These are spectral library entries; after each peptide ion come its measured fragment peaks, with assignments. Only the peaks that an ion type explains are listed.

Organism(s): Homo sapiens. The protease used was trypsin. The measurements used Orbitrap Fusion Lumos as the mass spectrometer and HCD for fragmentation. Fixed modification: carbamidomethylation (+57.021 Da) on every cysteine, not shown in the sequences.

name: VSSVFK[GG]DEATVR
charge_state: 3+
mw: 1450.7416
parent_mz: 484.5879
mz: [159.112, 175.118, 187.108, 256.129, 375.237, 446.273, 540.279, 575.316, 690.344, 932.484, 1079.557, 1080.556]
h: [620, 226, 226, 466, 196, 454, 654, 365, 999, 324, 291, 362]
label: ["a2+", "y1+", "b2+", "b3-H2O+", "y3+", "y4+", "y8++", "y5+", "y6+", "y7+", "y8+", "y8+ 13C"]
Est. probability: 0.99

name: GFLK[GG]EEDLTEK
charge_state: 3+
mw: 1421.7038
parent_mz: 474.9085
mz: [129.102, 130.086, 147.112, 177.102, 205.097, 258.145, 276.155, 377.204, 490.288, 553.278, 605.316, 609.811, 734.357, 845.396, 863.400]
h: [642, 139, 387, 999, 350, 111, 141, 338, 223, 255, 198, 218, 201, 163, 563]
label: ["y1-H2O+", "y1-NH3+", "y1+", "a2+", "b2+", "y2-H2O+", "y2+", "y3+", "y4+", "y8++", "y5+", "y9++", "y6+", "y7-H2O+", "y7+"]
Est. probability: 0.99

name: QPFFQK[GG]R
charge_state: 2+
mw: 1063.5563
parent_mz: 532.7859
mz: [120.080, 175.118, 208.108, 209.092, 417.258, 523.781, 545.319, 692.381, 839.449]
h: [312, 92, 242, 121, 197, 999, 298, 266, 445]
label: ["Imm-F", "y1+", "b2-H2O+", "b2-NH3+", "y2+", "precursor-H2O++", "y3+", "y4+", "y5+"]
Est. probability: 0.99